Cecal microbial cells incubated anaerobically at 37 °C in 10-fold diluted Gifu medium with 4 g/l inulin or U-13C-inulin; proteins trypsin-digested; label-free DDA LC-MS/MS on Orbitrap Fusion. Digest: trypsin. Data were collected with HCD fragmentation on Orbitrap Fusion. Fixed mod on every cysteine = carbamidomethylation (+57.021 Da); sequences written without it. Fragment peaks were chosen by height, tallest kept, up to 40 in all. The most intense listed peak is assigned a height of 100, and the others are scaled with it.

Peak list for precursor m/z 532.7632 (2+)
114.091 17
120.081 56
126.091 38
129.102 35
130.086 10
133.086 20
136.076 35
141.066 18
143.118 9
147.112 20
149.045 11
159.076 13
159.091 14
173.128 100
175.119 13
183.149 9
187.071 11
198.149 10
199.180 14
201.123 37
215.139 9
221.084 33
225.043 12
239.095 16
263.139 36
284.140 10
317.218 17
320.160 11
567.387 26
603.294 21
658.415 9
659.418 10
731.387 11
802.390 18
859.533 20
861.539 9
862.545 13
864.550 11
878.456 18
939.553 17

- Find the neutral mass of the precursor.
  1063.512 Da, the result of (m/z minus 1.00728) times 2.

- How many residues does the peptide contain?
  The peptide has 9 residues.

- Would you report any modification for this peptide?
  No, none to report.

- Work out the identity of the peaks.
  - 120.081: imm F
- 159.076: a2
- 159.091: imm W
- 187.071: b2
- 263.139: y2
- 320.160: y3
- 603.294: y5
- 731.387: y6
- 802.390: b7
- 878.456: y7

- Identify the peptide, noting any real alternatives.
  {"ADFKPWGPF": "firm, 99%"}

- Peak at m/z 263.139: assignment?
  The identity of the m/z 263.139 peak is y2: the last 2 residues (PF), charge 1+.

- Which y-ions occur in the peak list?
  y2, y3, y5, y6 and y7.

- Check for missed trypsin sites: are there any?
  Missed sites: 0.